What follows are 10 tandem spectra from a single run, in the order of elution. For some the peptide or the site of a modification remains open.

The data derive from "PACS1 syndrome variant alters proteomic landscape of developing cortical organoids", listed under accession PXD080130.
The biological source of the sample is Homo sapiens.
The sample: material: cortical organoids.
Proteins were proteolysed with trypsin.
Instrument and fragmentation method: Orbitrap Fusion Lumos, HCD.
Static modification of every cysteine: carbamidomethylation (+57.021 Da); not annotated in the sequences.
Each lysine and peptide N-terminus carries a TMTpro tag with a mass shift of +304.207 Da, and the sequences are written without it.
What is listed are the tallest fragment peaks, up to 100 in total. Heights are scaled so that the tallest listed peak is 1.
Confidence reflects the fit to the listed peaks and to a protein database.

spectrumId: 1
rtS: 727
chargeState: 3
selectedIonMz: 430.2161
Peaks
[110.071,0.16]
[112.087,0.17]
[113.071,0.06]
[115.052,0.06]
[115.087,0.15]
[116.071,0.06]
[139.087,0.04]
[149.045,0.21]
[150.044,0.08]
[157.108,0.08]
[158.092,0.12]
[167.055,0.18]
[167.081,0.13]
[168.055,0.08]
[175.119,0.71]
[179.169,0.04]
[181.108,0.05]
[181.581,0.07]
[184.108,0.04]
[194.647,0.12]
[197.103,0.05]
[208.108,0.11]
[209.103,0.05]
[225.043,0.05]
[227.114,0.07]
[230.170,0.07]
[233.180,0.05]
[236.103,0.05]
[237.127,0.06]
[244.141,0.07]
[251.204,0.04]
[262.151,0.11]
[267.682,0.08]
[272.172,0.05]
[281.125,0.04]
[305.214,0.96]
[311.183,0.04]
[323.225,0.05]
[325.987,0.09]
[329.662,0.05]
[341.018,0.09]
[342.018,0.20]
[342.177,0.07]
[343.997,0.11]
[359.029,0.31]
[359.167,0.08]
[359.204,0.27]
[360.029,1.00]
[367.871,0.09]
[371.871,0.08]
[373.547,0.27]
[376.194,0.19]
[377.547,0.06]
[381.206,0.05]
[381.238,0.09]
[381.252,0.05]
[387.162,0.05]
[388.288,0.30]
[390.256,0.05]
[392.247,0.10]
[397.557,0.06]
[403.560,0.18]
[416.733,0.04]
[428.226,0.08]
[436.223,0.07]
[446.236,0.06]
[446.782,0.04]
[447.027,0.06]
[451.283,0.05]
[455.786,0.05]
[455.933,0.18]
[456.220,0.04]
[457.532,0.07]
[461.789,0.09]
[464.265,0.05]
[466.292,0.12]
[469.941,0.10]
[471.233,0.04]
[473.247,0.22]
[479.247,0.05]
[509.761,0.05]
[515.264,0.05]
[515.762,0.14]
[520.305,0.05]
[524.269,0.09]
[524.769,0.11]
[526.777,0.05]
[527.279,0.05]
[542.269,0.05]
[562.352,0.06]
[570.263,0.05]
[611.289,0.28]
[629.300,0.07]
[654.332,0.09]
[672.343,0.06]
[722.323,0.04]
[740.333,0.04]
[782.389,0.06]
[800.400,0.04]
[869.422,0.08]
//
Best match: SQSRS(+79.97)PSR, 0.35; or SQS(+79.97)RSPSR, 0.35; or S(+79.97)QSRSPSR, 0.20
Precursor neutral mass: 1287.626 Da
Matched peaks for the first candidate: y1 = 175.119 | y2 = 262.151 | y3 = 359.204 | b1 = 392.247 | b2 = 520.305 | y1-H2O = 157.108 | y1-NH3 = 158.092 | y2-H2O = 244.141 | y3-NH3 = 342.177 | y4-H3PO4 = 428.226 | b5-H3PO4 2+ = 416.733 | precursor-H3PO4 3+ = 397.557 | Imm-R-NH3 = 112.087 | cleaved tag = 305.214

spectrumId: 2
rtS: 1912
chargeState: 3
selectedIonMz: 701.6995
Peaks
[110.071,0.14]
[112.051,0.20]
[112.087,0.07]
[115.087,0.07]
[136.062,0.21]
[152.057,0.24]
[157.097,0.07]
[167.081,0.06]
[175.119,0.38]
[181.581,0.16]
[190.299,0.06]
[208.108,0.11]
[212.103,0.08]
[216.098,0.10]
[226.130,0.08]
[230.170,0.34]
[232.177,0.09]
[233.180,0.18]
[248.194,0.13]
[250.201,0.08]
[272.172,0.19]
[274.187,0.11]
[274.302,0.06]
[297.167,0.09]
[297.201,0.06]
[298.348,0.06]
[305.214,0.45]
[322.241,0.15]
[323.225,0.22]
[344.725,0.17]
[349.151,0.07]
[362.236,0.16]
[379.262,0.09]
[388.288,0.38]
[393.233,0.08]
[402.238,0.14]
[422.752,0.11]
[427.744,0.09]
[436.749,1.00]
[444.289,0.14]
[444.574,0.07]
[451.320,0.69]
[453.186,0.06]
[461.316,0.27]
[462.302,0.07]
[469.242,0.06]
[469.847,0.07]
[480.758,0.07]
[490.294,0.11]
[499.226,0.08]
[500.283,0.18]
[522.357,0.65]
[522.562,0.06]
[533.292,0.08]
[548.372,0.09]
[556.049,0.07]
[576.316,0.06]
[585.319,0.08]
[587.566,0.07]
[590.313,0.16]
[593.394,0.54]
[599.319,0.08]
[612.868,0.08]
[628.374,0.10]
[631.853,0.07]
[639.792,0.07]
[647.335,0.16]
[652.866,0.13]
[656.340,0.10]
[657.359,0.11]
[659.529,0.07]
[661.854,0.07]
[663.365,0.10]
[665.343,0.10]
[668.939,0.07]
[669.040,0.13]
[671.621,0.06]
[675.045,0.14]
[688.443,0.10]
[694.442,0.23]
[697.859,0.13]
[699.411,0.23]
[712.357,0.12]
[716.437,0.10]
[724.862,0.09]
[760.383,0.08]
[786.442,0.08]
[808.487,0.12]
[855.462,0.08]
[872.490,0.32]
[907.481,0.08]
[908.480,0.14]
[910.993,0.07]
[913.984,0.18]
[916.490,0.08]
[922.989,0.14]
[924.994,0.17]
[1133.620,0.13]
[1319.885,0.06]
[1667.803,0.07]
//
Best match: RPSASS(+79.97)PNNNTAAK, 0.98
Explained intensity: 39%
Cleavages seen: 9 of 13
Precursor neutral mass: 2102.077 Da
Order taken from the database: P2-A4, P7-N9
Matched peaks: y1 = 451.320 | y2 = 522.357 | y3 = 593.394 | y3 2+ = 297.201 | y4 = 694.442 | y5 = 808.487 | y8 = 1133.620 | b1 = 461.316 | b4 = 716.437 | b5 2+ = 402.238 | b3-NH3 = 628.374 | b4-NH3 = 699.411 | b5-NH3 = 786.442 | b5-H2O 2+ = 393.233 | b6-H3PO4 = 872.490 | b6-H3PO4 2+ = 436.749 | b9-H3PO4 2+ = 599.319 | b9-NH3 2+ = 639.792 | b10-H3PO4 2+ = 656.340 | a4 = 688.443 | precursor-H3PO4 3+ = 669.040 | Imm-R-NH3 = 112.087 | cleaved tag = 305.214

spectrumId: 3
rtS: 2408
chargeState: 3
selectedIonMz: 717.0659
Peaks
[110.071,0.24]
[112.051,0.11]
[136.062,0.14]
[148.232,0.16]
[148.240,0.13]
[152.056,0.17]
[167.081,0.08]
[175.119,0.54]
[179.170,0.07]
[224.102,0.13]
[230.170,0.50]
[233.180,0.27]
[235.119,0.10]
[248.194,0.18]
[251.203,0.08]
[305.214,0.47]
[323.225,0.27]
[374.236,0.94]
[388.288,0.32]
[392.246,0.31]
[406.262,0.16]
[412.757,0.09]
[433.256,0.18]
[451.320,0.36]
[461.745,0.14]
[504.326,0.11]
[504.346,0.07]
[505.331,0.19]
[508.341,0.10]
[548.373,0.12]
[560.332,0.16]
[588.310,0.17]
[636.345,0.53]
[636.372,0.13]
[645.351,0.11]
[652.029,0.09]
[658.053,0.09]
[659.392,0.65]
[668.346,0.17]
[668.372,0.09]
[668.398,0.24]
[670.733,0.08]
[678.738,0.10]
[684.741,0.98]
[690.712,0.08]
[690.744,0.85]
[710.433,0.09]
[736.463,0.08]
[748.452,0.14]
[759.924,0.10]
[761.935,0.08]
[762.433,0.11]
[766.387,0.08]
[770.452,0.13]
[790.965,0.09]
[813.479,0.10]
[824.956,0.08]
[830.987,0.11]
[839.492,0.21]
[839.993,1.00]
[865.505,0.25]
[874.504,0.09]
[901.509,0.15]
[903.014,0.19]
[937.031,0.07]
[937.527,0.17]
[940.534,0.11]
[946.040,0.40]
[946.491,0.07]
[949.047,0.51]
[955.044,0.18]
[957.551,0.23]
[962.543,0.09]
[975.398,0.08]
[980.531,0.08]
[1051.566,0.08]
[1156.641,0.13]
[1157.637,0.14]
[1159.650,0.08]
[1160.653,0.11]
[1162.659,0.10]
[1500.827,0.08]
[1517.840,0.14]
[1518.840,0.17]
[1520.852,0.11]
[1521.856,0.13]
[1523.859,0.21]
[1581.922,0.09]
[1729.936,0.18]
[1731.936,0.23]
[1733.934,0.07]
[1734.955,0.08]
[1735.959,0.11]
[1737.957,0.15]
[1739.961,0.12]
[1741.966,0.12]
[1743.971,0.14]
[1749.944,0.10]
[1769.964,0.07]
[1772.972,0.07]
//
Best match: S(+79.97)PPKADEKER, 0.90
Explained intensity: 10%
Cleavages seen: 7 of 9
Precursor neutral mass: 2148.176 Da
Order taken from the database: P3-K4, K8-E9
Matched peaks: y1 = 175.119 | y3 = 736.463 | y4 = 865.505 | y4 2+ = 433.256 | y5 = 980.531 | y6 = 1051.566 | y8 2+ = 790.965 | y9 2+ = 839.492 | cleaved tag = 305.214

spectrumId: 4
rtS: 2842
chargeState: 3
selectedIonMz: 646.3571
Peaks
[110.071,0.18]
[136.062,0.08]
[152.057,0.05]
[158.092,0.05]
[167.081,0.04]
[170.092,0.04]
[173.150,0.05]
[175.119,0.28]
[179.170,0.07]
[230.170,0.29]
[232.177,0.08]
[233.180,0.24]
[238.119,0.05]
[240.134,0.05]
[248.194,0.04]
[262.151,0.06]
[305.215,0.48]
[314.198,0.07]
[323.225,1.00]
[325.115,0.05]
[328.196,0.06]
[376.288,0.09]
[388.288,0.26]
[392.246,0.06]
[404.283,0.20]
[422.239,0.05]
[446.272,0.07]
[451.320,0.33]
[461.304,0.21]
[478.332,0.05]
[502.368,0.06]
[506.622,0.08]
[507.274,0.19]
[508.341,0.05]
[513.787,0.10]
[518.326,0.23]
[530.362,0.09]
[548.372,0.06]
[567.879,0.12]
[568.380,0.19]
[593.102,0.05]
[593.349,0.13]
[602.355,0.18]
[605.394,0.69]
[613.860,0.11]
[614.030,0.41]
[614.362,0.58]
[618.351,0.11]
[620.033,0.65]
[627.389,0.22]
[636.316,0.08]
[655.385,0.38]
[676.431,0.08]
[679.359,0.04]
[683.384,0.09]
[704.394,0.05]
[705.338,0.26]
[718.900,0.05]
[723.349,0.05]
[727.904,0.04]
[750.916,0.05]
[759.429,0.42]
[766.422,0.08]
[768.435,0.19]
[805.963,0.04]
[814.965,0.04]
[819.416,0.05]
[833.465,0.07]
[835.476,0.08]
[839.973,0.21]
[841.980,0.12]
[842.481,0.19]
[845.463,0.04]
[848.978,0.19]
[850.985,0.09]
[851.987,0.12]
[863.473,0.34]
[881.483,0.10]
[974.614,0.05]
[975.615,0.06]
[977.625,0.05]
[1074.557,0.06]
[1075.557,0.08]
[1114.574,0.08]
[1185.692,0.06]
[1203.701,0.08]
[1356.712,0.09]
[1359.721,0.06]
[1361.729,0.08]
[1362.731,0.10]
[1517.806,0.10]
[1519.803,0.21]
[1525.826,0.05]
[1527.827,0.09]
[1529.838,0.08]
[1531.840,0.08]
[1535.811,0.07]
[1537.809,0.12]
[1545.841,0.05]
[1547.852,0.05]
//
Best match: SDES(+79.97)PKPGK, 0.90
Explained intensity: 16%
Cleavages seen: 7 of 8
Precursor neutral mass: 1936.049 Da
Order taken from the database: P5-K6
Matched peaks: y1 = 451.320 | y2 = 508.341 | y3 = 605.394 | y5 2+ = 567.879 | b1 = 392.246 | b2 = 507.274 | b3 = 636.316 | b4-H3PO4 = 705.338 | cleaved tag = 305.215

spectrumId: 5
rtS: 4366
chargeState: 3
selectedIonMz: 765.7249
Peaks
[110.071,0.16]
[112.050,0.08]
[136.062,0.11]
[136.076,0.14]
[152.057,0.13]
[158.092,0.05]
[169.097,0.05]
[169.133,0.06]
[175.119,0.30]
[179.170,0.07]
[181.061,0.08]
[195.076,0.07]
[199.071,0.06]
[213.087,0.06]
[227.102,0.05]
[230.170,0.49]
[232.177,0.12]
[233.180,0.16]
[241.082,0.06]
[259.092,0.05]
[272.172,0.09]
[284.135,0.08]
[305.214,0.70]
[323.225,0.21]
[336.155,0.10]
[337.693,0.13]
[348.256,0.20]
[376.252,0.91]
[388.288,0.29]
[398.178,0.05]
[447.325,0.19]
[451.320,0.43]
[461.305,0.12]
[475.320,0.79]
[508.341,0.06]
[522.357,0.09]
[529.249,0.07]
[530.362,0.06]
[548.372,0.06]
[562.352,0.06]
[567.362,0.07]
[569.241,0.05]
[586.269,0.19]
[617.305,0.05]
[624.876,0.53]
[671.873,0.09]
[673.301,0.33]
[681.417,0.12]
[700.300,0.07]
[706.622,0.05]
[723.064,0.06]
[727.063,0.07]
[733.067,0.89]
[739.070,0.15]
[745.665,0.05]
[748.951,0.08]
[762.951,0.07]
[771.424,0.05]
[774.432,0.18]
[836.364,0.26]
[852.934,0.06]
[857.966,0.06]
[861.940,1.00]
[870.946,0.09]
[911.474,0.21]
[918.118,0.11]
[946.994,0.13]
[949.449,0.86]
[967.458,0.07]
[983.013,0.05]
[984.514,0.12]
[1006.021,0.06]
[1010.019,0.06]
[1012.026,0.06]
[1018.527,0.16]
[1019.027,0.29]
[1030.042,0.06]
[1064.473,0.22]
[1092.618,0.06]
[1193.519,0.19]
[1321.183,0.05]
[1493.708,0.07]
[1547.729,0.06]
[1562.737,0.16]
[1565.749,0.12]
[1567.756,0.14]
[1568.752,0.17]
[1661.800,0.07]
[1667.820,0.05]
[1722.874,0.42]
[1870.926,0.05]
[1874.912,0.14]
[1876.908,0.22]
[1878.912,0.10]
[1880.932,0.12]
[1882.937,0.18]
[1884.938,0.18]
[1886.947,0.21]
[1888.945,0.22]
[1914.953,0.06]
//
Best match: AVPKEDIYSGGGGGGS(+79.97)R, 0.98
Explained intensity: 52%
Cleavages seen: 7 of 16
Precursor neutral mass: 2294.153 Da
Order taken from the database: P3-E5, S9-S16
Matched peaks: y1 = 175.119 | b1 = 376.252 | b2 = 475.320 | b5 2+ = 567.362 | b6 2+ = 624.876 | b7 2+ = 681.417 | b8 2+ = 762.951 | y1-NH3 = 158.092 | y7-H3PO4 = 529.249 | y8-H3PO4 = 586.269 | y9-H3PO4 = 673.301 | y10-H3PO4 = 836.364 | y11-H3PO4 = 949.449 | y12-H3PO4 = 1064.473 | y13-H3PO4 = 1193.519 | y15-H3PO4 = 1722.874 | y15-H3PO4 2+ = 861.940 | y16-H3PO4 2+ = 911.474 | a1 = 348.256 | a2 = 447.325 | precursor-H3PO4 3+ = 733.067 | int(PK) = 530.362 | int(KE) = 562.352 | int(PKED) = 774.432 | Imm-Y = 136.076 | cleaved tag = 305.214

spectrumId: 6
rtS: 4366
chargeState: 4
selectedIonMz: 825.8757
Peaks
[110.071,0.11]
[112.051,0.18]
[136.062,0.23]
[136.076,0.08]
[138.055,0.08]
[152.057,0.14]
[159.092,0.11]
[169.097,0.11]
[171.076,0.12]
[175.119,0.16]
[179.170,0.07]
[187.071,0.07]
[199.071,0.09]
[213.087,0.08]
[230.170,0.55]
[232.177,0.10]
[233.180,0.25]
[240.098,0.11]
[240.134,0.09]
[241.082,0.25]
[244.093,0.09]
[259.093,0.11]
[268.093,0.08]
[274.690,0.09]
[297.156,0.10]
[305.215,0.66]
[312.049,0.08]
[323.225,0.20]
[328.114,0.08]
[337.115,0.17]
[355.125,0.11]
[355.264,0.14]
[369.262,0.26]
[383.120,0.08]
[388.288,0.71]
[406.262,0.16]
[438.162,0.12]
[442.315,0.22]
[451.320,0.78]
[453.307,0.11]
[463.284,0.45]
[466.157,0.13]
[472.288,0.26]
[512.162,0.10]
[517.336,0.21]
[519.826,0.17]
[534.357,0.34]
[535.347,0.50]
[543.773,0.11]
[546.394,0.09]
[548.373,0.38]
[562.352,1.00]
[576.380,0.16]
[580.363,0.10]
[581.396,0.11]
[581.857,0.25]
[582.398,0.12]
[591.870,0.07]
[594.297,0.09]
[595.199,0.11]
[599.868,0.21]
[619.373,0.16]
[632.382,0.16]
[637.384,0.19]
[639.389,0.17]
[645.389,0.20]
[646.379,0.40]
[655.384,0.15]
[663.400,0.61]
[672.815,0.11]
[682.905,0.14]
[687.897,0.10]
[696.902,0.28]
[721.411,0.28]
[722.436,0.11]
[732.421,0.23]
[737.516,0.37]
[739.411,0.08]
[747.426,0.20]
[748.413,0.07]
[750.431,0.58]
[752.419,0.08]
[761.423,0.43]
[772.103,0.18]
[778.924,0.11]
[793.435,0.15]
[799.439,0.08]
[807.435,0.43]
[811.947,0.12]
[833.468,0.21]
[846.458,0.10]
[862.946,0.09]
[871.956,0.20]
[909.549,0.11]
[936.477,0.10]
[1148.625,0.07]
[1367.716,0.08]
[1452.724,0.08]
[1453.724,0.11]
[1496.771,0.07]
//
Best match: TGVTSTS(+79.97)DS(+79.97)EEEGDDQEGEKK, 0.60; or TGVTST(+79.97)S(+79.97)DSEEEGDDQEGEKK, 0.20; or TGVTST(+79.97)SDS(+79.97)EEEGDDQEGEKK, 0.15
Precursor neutral mass: 3299.474 Da
Matched peaks for the first candidate: y1 = 451.320 | y2 2+ = 442.315 | y4 2+ = 535.347 | y5 2+ = 599.868 | y7 2+ = 721.411 | y8 2+ = 778.924 | y9 2+ = 807.435 | y10 2+ = 871.956 | y11 2+ = 936.477 | b1 = 406.262 | b2 = 463.284 | b3 = 562.352 | b4 = 663.400 | b5 = 750.431 | y6-NH3 2+ = 655.384 | y10-H2O 2+ = 862.946 | b4-H2O = 645.389 | b5-H2O = 732.421 | b6-H2O = 833.468 | a3 = 534.357 | a5 = 722.436 | int(GEK) = 619.373 | int(EGEK) = 748.413 | cleaved tag = 305.215

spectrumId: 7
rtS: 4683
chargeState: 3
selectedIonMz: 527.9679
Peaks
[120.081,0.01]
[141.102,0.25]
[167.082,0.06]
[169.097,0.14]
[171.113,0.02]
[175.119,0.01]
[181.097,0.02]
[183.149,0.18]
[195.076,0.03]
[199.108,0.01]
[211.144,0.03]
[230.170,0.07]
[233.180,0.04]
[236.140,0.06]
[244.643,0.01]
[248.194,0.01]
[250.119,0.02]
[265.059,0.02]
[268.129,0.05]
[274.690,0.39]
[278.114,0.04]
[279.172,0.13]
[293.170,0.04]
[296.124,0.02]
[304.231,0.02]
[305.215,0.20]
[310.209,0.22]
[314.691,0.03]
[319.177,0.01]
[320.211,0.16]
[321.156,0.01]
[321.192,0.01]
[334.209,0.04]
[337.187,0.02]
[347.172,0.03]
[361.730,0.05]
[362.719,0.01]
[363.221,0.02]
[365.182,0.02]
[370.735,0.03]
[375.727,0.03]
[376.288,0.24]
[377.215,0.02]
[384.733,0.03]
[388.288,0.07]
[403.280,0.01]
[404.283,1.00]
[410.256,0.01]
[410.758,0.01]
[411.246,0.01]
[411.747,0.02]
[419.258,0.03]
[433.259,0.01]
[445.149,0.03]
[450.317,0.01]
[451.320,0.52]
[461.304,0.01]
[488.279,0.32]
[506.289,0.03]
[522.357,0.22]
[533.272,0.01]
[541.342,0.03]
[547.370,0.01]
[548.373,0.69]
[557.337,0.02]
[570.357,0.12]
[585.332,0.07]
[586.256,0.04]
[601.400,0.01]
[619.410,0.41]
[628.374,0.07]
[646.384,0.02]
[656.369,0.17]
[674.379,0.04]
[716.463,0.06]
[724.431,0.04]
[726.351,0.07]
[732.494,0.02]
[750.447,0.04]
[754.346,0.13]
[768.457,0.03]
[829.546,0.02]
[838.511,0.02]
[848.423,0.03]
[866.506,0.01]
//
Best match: VPS(+79.97)PTPAPK, 0.95
Explained intensity: 59%
Cleavages seen: 5 of 8
Precursor neutral mass: 1580.882 Da
Order taken from the database: P2-T5
Matched peaks: y1 = 451.320 | y2 = 548.373 | y2 2+ = 274.690 | y3 = 619.410 | y3 2+ = 310.209 | y4 = 716.463 | b1 = 404.283 | y3-H2O = 601.400 | b3-H3PO4 = 570.357 | b5-H3PO4 = 768.457 | b5-H2O = 848.423 | a1 = 376.288 | int(PA-CO) = 141.102 | int(PA) = 169.097 | int(PT-CO) = 171.113 | int(PT-H2O) = 181.097 | int(PT) = 199.108 | int(PS(+79.97)) = 265.059 | cleaved tag = 305.215

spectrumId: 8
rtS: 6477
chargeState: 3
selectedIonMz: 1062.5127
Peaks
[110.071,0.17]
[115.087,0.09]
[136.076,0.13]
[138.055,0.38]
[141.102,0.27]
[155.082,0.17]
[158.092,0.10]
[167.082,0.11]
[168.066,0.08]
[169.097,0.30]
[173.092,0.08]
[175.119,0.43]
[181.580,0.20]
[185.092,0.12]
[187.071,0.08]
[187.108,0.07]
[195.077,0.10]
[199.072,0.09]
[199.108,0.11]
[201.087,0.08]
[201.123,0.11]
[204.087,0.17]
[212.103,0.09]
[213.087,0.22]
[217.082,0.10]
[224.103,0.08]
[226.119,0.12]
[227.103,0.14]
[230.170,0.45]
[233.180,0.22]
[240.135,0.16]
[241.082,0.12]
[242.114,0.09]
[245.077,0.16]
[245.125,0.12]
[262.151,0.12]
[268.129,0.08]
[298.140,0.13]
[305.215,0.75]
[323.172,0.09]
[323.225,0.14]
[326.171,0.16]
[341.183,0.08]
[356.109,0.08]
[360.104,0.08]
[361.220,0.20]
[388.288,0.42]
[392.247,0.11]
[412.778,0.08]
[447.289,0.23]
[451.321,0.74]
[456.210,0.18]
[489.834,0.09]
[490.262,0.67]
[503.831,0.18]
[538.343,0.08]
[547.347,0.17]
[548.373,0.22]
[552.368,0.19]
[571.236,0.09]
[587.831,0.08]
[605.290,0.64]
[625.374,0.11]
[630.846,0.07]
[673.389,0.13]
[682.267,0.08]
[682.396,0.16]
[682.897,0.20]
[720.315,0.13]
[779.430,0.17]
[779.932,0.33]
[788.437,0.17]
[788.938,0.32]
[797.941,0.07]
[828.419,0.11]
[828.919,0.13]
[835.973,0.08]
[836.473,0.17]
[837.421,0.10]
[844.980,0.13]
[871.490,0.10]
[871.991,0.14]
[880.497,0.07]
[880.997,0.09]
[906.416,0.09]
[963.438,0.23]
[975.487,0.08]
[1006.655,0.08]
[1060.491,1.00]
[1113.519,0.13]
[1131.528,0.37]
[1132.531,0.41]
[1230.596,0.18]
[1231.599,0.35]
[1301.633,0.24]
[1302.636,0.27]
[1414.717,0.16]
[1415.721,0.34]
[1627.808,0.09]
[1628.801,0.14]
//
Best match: SKS(+79.97)ISS(+79.97)SNPDLAVAPGSVDDEVSR, 0.75; or SKS(+79.97)ISSS(+79.97)NPDLAVAPGSVDDEVSR, 0.10; or SKS(+79.97)IS(+79.97)SSNPDLAVAPGSVDDEVSR, 0.10
Precursor neutral mass: 3184.516 Da
Matched peaks for the first candidate: y1 = 175.119 | y2 = 262.151 | y3 = 361.220 | y4 = 490.262 | y5 = 605.290 | y6 = 720.315 | y8 = 906.416 | y9 = 963.438 | y10 = 1060.491 | y11 = 1131.528 | y12 = 1230.596 | y13 = 1301.633 | y14 = 1414.717 | b1 = 392.247 | b2 2+ = 412.778 | y1-NH3 = 158.092 | y2-NH3 = 245.125 | y11-H2O = 1113.519 | b3-H3PO4 2+ = 447.289 | b4-H3PO4 = 1006.655 | b4-H3PO4 2+ = 503.831 | b5-H3PO4 2+ = 547.347 | b6-H3PO4 2+ = 630.846 | b10-H3PO4 2+ = 837.421 | int(PGS-H2O) = 224.103 | int(APG) = 226.119 | int(PGS) = 242.114 | int(PDL) = 326.171 | int(PGSV) = 341.183 | int(DDE) = 360.104 | int(PGSVD) = 456.210 | int(PGSVDD) = 571.236 | cleaved tag = 305.215 | y11 isotope = 1132.531 | y13 isotope = 1302.636

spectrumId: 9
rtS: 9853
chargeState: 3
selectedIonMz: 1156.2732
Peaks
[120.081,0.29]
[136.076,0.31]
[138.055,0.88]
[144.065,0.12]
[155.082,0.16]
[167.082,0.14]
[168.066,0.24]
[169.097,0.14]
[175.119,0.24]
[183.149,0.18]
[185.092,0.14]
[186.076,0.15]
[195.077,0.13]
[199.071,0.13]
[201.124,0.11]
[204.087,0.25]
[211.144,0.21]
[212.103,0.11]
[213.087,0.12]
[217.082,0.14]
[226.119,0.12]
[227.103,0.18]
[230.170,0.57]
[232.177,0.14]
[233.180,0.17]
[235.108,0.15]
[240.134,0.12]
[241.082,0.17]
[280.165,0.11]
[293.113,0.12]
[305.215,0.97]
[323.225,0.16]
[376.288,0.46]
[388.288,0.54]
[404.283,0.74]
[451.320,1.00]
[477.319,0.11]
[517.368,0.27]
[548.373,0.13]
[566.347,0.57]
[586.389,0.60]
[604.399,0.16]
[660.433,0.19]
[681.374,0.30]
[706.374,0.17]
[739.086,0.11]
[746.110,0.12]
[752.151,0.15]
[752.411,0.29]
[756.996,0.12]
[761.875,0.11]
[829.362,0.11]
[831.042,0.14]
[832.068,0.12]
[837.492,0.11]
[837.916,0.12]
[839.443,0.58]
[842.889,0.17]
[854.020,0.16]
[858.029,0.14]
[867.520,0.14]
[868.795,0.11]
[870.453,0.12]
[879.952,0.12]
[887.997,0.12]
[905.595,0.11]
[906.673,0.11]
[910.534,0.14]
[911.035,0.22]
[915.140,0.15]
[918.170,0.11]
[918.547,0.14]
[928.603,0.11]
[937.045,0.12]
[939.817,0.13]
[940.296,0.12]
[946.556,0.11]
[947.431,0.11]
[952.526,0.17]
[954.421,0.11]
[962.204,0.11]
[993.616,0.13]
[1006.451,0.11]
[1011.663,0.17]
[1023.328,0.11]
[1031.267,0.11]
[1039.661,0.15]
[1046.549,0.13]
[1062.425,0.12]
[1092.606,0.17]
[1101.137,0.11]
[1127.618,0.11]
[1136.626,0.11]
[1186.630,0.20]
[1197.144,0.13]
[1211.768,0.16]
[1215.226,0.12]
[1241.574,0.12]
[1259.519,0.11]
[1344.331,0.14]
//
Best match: VLSPLRSPPLIGSES(+79.97)AYESFLSADDK, 0.40; or VLSPLRS(+79.97)PPLIGSESAYESFLSADDK, 0.30; or VLSPLRSPPLIGS(+79.97)ESAYESFLSADDK, 0.15; or VLS(+79.97)PLRSPPLIGSESAYESFLSADDK, 0.05
Precursor neutral mass: 3465.798 Da
Matched peaks for the first candidate: y1 = 451.320 | y2 = 566.347 | y3 = 681.374 | y4 = 752.411 | y5 = 839.443 | y6 = 952.526 | y8 = 1186.630 | b1 = 404.283 | b2 = 517.368 | b3 = 604.399 | b3-H2O = 586.389 | b7-H2O = 1039.661 | b15-H3PO4 2+ = 910.534 | a1 = 376.288 | Imm-F = 120.081 | Imm-Y = 136.076 | cleaved tag = 305.215 | b15-H3PO4 2+ isotope = 911.035

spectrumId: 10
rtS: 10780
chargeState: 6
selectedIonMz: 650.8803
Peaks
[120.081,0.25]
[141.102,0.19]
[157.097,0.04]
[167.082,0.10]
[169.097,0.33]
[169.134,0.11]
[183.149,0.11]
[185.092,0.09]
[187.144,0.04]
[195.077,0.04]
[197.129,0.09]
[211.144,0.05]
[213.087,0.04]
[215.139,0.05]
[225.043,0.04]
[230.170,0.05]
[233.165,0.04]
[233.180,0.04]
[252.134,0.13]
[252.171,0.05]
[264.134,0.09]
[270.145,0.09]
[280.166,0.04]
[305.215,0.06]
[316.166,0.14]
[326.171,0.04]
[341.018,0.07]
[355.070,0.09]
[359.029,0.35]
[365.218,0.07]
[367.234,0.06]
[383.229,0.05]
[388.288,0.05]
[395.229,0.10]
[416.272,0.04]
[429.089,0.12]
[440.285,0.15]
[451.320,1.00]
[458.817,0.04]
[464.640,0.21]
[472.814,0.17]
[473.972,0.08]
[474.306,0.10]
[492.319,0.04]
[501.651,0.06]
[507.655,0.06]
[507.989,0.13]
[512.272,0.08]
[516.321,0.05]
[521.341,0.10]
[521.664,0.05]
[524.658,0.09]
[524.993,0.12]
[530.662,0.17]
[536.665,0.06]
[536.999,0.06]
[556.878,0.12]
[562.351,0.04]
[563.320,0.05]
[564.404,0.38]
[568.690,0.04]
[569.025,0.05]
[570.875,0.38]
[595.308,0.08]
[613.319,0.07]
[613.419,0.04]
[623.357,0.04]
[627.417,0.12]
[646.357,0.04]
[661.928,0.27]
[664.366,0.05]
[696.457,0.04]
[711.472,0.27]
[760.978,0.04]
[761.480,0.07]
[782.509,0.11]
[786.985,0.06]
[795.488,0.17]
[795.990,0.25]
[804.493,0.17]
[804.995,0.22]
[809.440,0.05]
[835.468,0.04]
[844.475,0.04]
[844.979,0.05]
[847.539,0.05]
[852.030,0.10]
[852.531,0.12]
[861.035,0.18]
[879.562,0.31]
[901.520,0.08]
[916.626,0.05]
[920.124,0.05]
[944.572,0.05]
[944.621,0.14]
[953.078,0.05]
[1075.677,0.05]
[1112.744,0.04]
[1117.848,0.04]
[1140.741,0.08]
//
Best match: RLGSLLPVLS(+79.97)PTSLPSPLPATLETPVPAFLK, 0.98
Explained intensity: 62%
Cleavages seen: 11 of 30
Precursor neutral mass: 3899.238 Da
Order taken from the database: R1-L5, S10-T24, P25-V26
Matched peaks: y1 = 451.320 | y2 = 564.404 | y3 = 711.472 | y4 = 782.509 | y5 = 879.562 | y5 2+ = 440.285 | y7 = 1075.677 | b5 2+ = 416.272 | b6 = 944.621 | b6 2+ = 472.814 | b7 2+ = 521.341 | b8 = 1140.741 | b8 2+ = 570.875 | b9 2+ = 627.417 | b10-H3PO4 2+ = 661.928 | b12-H3PO4 2+ = 760.978 | b13-H3PO4 2+ = 804.493 | b13-H2O 2+ = 844.475 | b14-H3PO4 2+ = 861.035 | b16-H3PO4 2+ = 953.078 | a6 = 916.626 | a8 = 1112.744 | int(PA-CO) = 141.102 | int(PS-CO) = 157.097 | int(PS-H2O) = 167.082 | int(PA) = 169.097 | int(PV-CO) = 169.134 | int(LP-CO) = 183.149 | int(PS) = 185.092 | int(TL-CO) = 187.144 | int(PV) = 197.129 | int(LP) = 211.144 | int(TL) = 215.139 | int(PAT-H2O) = 252.134 | int(PAT) = 270.145 | int(PAF) = 316.166 | int(PVPA) = 365.218 | int(LPAT) = 383.229 | int(LPSP) = 395.229 | int(PATLE) = 512.272 | int(PSPLPA) = 563.320 | int(PATLET) = 613.319 | Imm-F = 120.081 | cleaved tag = 305.215 | b12-H3PO4 2+ isotope = 761.480 | b13-H3PO4 2+ isotope = 804.995 | b13-H2O 2+ isotope = 844.979